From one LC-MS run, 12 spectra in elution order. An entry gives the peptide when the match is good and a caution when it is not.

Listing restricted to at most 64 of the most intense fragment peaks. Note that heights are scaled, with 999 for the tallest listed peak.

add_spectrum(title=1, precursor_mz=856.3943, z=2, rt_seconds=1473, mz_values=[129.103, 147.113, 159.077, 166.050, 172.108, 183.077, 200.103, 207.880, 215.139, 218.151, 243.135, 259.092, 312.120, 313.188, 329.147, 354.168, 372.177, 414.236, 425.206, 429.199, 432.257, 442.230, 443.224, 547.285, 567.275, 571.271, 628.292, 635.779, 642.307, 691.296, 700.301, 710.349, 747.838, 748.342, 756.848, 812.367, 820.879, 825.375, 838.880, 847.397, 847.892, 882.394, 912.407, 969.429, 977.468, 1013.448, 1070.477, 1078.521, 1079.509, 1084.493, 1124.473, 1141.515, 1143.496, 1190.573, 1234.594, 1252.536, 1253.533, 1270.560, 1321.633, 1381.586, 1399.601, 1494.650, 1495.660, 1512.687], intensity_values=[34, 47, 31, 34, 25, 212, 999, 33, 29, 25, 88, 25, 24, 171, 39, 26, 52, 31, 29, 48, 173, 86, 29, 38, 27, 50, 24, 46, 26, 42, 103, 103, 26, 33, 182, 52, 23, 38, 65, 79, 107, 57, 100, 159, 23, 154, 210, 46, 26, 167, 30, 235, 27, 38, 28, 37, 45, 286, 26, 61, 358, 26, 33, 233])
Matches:
- AQIEEATSD[+57.0215]YDREK (moderate)
Peak assignments: 147.113 y1, 432.257 y3, 547.285 y4, 710.349 y5, 882.394 y6, 969.429 y7, 1070.477 y8, 1141.515 y9, 1270.560 y10, 635.779 y10++, 1399.601 y11, 700.301 y11++, 1512.687 y12, 756.848 y12++, 820.879 y13++, 200.103 b2, 313.188 b3, 442.230 b4, 571.271 b5, 642.307 b6, 129.103 y1-H2O, 1252.536 y10-H2O, 1253.533 y10-NH3, 1381.586 y11-H2O, 691.296 y11-H2O++, 1495.660 y12-NH3, 747.838 y12-H2O++, 183.077 b2-NH3, 425.206 b4-NH3, 172.108 a2, 414.236 a4, 847.397 precursor-H2O++, 215.139 int(IE-CO), 243.135 int(IE), 259.092 int(EE), 354.168 int(IEE-H2O), 372.177 int(IEE), 748.342 y12-H2O++ M+1, 847.892 precursor-H2O++ M+1

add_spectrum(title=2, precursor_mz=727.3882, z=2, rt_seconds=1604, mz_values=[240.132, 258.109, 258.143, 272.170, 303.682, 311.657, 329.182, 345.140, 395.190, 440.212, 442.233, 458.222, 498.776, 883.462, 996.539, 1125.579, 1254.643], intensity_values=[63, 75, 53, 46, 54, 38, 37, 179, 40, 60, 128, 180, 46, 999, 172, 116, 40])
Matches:
- LSGAELPED[+14.0157]QKPR (very low)
- LSGAELPE[+14.0157]DQKPR (very low)
- LSGAELPEDQK[+14.0157]PR (very low)
Too few site-determining ions to place the modification firmly.
Peak assignments, assuming the first: 272.170 y2, 883.462 y7, 442.233 y7++, 996.539 y8, 498.776 y8++, 1125.579 y9, 258.143 b3, 329.182 b4, 458.222 b5, 240.132 b3-H2O, 440.212 b5-H2O, 258.109 int(D[+14.0157]Q), 345.140 int(SGAE)

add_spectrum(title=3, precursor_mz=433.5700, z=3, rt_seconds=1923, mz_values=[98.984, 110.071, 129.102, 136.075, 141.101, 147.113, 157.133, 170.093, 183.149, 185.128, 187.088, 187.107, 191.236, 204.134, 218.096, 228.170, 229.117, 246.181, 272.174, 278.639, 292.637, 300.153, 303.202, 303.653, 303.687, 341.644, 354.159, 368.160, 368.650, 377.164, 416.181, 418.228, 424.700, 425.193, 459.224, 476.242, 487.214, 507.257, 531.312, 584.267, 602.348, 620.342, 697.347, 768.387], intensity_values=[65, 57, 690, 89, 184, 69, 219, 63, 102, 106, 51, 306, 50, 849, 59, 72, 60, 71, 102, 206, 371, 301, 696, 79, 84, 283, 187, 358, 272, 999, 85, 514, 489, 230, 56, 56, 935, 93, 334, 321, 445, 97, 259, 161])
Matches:
- DDKGAPIALDVK[+57.0215] (low)
- DDKGAPIALD[+57.0215]VK (very low)
Too few site-determining ions to place the modification firmly.
Peak assignments, assuming the first: 204.134 y1, 303.202 y2, 418.228 y3, 531.312 y4, 602.348 y5, 416.181 b4, 487.214 b5, 584.267 b6, 292.637 b6++, 697.347 b7, 768.387 b8, 187.107 y1-NH3, 157.133 int(IA-CO), 185.128 int(IA), 229.117 int(LD), 300.153 int(ALD)

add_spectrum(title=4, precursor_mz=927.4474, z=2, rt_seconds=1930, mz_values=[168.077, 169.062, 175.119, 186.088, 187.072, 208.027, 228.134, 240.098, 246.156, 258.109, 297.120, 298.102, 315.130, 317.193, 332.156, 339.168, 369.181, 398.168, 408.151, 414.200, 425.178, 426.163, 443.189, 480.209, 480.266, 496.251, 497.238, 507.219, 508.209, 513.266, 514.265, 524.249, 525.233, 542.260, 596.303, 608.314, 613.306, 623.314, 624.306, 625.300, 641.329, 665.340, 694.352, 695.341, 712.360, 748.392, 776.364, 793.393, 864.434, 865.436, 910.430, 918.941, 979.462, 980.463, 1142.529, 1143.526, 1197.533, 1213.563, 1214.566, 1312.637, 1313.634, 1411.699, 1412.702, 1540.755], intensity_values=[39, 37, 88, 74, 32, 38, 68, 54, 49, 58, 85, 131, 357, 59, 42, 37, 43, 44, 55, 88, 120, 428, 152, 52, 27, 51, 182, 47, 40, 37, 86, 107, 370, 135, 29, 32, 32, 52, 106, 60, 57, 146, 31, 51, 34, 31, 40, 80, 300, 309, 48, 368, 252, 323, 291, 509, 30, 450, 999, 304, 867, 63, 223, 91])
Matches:
- QGQ[+0.9840]QVVAYDAQGGAYAAR (very high)
PTMs: deamidation on Q3; Precursor mass error: +5.3 ppm
Peak assignments: 175.119 y1, 246.156 y2, 317.193 y3, 480.266 y4, 608.314 y6, 665.340 y7, 793.393 y8, 864.434 y9, 979.462 y10, 1142.529 y11, 1213.563 y12, 1312.637 y13, 1411.699 y14, 186.088 b2, 315.130 b3, 443.189 b4, 542.260 b5, 641.329 b6, 712.360 b7, 776.364 y8-NH3, 168.077 b2-H2O, 169.062 b2-NH3, 297.120 b3-H2O, 298.102 b3-NH3, 425.178 b4-H2O, 426.163 b4-NH3, 524.249 b5-H2O, 525.233 b5-NH3, 623.314 b6-H2O, 624.306 b6-NH3, 694.352 b7-H2O, 695.341 b7-NH3, 514.265 a5, 918.941 precursor-NH3++, 187.072 int(GQ[+0.9840]), 228.134 int(QV), 258.109 int(Q[+0.9840]Q), 414.200 int(GQ[+0.9840]QV), 865.436 y9 M+1

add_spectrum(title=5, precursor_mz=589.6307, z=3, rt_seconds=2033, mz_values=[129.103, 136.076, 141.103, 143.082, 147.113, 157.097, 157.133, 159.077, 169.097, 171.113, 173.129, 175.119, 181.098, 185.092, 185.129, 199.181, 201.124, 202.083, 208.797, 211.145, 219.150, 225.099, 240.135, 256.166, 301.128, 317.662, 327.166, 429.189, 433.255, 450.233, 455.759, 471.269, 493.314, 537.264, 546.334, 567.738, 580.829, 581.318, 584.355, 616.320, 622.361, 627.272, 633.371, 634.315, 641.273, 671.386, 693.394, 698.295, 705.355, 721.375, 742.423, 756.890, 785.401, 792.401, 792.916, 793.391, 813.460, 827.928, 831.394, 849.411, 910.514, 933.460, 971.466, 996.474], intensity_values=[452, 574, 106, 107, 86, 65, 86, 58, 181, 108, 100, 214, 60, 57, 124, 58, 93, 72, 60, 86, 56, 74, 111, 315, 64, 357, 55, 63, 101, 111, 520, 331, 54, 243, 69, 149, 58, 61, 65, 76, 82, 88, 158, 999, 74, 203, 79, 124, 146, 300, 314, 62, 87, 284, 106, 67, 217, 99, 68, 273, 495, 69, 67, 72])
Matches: no peptide assigned

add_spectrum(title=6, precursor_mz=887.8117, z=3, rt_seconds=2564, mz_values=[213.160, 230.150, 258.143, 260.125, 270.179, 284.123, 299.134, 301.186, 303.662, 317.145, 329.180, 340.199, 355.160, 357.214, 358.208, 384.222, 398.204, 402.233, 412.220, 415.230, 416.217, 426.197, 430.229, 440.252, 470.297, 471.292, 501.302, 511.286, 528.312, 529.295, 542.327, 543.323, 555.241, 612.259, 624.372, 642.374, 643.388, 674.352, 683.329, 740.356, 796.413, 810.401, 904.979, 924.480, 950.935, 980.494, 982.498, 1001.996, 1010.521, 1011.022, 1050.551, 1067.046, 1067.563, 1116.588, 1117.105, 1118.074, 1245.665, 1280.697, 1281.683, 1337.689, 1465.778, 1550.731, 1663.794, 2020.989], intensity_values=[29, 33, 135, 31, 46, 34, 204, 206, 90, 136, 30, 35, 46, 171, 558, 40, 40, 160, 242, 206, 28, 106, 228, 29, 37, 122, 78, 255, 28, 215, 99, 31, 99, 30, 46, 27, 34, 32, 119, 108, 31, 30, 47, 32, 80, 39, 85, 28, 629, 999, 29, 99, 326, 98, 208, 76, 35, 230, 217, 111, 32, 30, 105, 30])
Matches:
- TASGIVIPDAAAEKPDQGE[+57.0215]VLAIGPGK (very low)
- TASGIVIPDAAAEKPD[+57.0215]QGEVLAIGPGK (very low)
Too few site-determining ions to place the modification firmly.
Peak assignments, assuming the first: 301.186 y3, 358.208 y4, 471.292 y5, 542.327 y6, 1337.689 y13, 1465.778 y14, 1010.521 y20++, 1067.046 y21++, 1116.588 y22++, 1280.697 y26++, 260.125 b3, 317.145 b4, 430.229 b5, 529.295 b6, 642.374 b7, 1067.563 b12, 340.199 y4-H2O, 1001.996 y20-NH3++, 299.134 b4-H2O, 412.220 b5-H2O, 511.286 b6-H2O, 624.372 b7-H2O, 402.233 a5, 501.302 a6, 213.160 int(IV), 230.150 int(EK-CO), 258.143 int(EK), 270.179 int(GIV), 284.123 int(PDA), 329.180 int(AEK), 355.160 int(PDAA), 357.214 int(SGIV), 426.197 int(PDAAA), 555.241 int(PDAAAE), 1011.022 y20++ M+1

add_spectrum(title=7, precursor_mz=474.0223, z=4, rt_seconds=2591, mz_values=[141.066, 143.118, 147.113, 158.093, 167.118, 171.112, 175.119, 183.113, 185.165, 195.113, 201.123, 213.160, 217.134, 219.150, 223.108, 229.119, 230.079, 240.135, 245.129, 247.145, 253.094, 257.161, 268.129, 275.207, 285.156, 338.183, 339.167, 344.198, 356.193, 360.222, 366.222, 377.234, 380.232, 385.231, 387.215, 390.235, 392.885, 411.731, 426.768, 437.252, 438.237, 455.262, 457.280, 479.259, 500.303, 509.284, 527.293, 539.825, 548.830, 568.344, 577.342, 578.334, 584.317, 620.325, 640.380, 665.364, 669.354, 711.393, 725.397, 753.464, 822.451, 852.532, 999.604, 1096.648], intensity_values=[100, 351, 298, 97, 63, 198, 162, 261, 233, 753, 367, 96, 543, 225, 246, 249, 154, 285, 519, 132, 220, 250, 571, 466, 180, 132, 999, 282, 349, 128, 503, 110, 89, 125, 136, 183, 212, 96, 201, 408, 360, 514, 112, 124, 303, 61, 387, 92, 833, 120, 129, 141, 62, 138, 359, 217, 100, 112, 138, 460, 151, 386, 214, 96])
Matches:
- [+57.0215]-QVAVLDNPFVLLHDKK (very low)
Peak assignments: 147.113 y1, 275.207 y2, 390.235 y3, 527.293 y4, 640.380 y5, 753.464 y6, 377.234 y6++, 852.532 y7, 426.768 y7++, 999.604 y8, 500.303 y8++, 1096.648 y9, 548.830 y9++, 366.222 y9+++, 285.156 b2, 356.193 b3, 455.262 b4, 568.344 b5, 509.284 y4-H2O, 539.825 y9-H2O++, 711.393 y12-NH3++, 268.129 b2-NH3, 338.183 b3-H2O, 339.167 b3-NH3, 437.252 b4-H2O, 438.237 b4-NH3, 665.364 b6-H2O, 158.093 a1, 257.161 a2, 143.118 int(VA-CO), 171.112 int(VA), 185.165 int(VL-CO), 201.123 int(LD-CO), 213.160 int(VL), 217.134 int(PF-CO), 219.150 int(FV-CO), 229.119 int(LD), 230.079 int(DN), 245.129 int(PF), 247.145 int(FV), 253.094 int(HD), 344.198 int(PFV), 457.280 int(PFVL), 479.259 int(LLHD)

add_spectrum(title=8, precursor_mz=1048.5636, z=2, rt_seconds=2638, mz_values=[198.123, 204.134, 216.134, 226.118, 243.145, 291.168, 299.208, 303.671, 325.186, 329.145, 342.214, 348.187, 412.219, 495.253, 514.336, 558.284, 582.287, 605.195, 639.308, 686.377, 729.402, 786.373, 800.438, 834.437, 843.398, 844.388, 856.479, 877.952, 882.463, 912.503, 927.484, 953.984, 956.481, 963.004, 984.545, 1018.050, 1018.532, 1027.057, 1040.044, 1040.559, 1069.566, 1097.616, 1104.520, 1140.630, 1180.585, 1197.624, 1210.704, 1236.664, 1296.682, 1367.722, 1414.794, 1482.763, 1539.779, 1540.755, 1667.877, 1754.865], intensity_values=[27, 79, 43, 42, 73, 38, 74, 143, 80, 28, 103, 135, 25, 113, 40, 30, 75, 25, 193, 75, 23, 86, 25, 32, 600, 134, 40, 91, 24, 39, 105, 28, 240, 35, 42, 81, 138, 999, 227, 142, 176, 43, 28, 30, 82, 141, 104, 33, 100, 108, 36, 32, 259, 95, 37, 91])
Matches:
- [+43.0058]-KAVSKGDAVQLIGFGSFGSGK (high)
PTMs: carbamylation on the N-terminus; Precursor mass error: +3.1 ppm; From protein: Bacterial DNA-binding family protein (hupB, A0A081V8L5)
Peak assignments: 204.134 y2, 291.168 y3, 348.187 y4, 495.253 y5, 582.287 y6, 639.308 y7, 786.373 y8, 843.398 y9, 956.481 y10, 1069.566 y11, 1197.624 y12, 1296.682 y13, 1367.722 y14, 1482.763 y15, 1539.779 y16, 1667.877 y17, 834.437 y17++, 877.952 y18++, 927.484 y19++, 963.004 y20++, 243.145 b2, 342.214 b3, 729.402 b7, 800.438 b8, 1140.630 b11, 1180.585 y12-NH3, 226.118 b2-NH3, 325.186 b3-NH3, 412.219 b4-NH3, 882.463 b9-NH3, 1040.044 precursor-NH3++, 198.123 int(SK-H2O), 216.134 int(SK)

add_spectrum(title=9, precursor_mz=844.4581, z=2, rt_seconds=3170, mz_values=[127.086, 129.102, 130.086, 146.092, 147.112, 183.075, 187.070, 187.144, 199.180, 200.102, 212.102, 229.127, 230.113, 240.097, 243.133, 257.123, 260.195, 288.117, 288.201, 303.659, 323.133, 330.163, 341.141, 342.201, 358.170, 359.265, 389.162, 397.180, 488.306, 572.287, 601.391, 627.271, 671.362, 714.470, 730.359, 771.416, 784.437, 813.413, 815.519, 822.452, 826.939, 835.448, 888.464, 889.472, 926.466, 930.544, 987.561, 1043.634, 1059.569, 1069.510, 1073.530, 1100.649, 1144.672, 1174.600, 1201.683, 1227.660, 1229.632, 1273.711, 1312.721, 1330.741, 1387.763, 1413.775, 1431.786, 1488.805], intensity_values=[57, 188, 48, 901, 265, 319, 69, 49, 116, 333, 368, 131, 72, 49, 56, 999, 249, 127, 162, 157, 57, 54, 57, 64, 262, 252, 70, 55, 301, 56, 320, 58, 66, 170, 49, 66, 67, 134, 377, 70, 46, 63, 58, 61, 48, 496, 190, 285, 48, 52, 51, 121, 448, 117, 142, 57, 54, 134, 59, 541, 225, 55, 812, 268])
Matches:
- [+57.0215]-AQTGETLDTLLEVIK (low)
Peak assignments: 147.112 y1, 260.195 y2, 359.265 y3, 488.306 y4, 601.391 y5, 714.470 y6, 815.519 y7, 930.544 y8, 1043.634 y9, 1144.672 y10, 1273.711 y11, 1330.741 y12, 1431.786 y13, 257.123 b2, 358.170 b3, 129.102 y1-H2O, 130.086 y1-NH3, 1312.721 y12-H2O, 1413.775 y13-H2O, 771.416 y14-H2O++, 240.097 b2-NH3, 341.141 b3-NH3, 397.180 b4-H2O, 627.271 b6-H2O, 1069.510 b10-H2O, 229.127 a2, 835.448 precursor-H2O++, 187.070 int(GE), 212.102 int(QT-H2O), 230.113 int(QT), 243.133 int(LE), 288.117 int(TGE), 330.163 int(TLD), 342.201 int(LEV), 389.162 int(TGET)

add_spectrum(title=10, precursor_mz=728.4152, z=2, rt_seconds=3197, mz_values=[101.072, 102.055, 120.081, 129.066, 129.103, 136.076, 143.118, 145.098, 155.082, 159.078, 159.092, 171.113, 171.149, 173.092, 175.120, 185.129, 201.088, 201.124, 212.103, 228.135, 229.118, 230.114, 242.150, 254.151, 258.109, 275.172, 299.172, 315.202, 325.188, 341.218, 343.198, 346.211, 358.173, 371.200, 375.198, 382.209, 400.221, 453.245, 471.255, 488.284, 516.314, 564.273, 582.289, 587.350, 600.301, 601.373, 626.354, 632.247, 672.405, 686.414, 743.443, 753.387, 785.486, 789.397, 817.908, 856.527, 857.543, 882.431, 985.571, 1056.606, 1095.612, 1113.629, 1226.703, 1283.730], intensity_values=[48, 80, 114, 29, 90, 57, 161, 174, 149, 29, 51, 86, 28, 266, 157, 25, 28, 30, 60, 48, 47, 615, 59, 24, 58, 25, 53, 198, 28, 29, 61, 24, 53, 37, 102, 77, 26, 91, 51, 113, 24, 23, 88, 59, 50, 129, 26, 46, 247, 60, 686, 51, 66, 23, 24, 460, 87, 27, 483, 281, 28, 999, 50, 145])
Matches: no reliable match

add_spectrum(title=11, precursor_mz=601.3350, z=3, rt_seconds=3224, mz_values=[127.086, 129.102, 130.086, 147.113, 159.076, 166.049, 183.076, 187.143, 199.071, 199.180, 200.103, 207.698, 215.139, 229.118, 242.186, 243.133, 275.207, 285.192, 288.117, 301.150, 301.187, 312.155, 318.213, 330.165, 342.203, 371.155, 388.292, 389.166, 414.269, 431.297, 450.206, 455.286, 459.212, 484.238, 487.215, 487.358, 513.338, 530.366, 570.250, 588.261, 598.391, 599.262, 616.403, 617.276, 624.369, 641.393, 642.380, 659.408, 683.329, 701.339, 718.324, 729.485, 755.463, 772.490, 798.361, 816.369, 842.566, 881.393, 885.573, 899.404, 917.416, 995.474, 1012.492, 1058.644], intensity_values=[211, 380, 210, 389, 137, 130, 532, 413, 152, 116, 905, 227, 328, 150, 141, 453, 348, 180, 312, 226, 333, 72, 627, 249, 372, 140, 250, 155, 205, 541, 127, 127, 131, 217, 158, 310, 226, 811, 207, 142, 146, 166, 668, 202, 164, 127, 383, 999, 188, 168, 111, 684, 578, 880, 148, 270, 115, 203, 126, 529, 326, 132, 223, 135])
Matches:
- AQTGETLDTLLEVIK[+43.0058]K (high)
PTMs: carbamylation on K15; Precursor mass error: -0.1 ppm; From protein: Bacterial DNA-binding family protein (hupB, A0A081V8L5)
Peak assignments: 147.113 y1, 318.213 y2, 431.297 y3, 530.366 y4, 659.408 y5, 772.490 y6, 885.573 y7, 200.103 b2, 301.150 b3, 487.215 b5, 588.261 b6, 701.339 b7, 816.369 b8, 917.416 b9, 129.102 y1-H2O, 130.086 y1-NH3, 301.187 y2-NH3, 414.269 y3-NH3, 513.338 y4-NH3, 641.393 y5-H2O, 642.380 y5-NH3, 755.463 y6-NH3, 183.076 b2-NH3, 570.250 b6-H2O, 683.329 b7-H2O, 798.361 b8-H2O, 899.404 b9-H2O, 1012.492 b10-H2O, 159.076 int(TG), 187.143 int(TL-CO), 215.139 int(TL), 229.118 int(LD), 243.133 int(LE), 285.192 int(IK[+43.0058]), 288.117 int(TGE), 312.155 int(TLD-H2O), 330.165 int(TLD), 342.203 int(LEV), 389.166 int(TGET), 455.286 int(LLEV)

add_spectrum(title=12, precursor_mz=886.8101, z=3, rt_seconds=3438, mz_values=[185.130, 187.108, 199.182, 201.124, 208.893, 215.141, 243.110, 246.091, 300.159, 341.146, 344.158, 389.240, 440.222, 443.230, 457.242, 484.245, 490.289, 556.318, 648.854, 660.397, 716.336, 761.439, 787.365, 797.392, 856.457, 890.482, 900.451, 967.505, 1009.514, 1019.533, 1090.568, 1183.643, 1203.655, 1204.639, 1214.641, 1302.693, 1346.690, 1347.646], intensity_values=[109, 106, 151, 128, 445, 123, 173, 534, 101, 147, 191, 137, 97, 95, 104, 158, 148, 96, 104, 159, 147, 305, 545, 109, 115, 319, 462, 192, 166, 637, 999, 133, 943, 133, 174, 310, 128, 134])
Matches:
- [+43.0058]-AMLEDIAILTGGQVIAEETGLTLEK (moderate)
Peak assignments: 389.240 y3, 490.289 y4, 660.397 y6, 761.439 y7, 890.482 y8, 1019.533 y9, 1090.568 y10, 1203.655 y11, 1302.693 y12, 246.091 b2, 716.336 b6, 787.365 b7, 900.451 b8, 185.130 int(IA), 215.141 int(LT), 243.110 int(GGQ), 300.159 int(DIA), 344.158 int(TGGQ)

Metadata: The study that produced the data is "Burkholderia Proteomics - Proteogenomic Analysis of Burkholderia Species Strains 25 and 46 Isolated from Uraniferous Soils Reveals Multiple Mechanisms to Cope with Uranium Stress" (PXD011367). In terms of species, the sample is from Burkholderia sp. H5.7(2011). Enzymatic digestion was performed using trypsin. The instrument used was Q Exactive.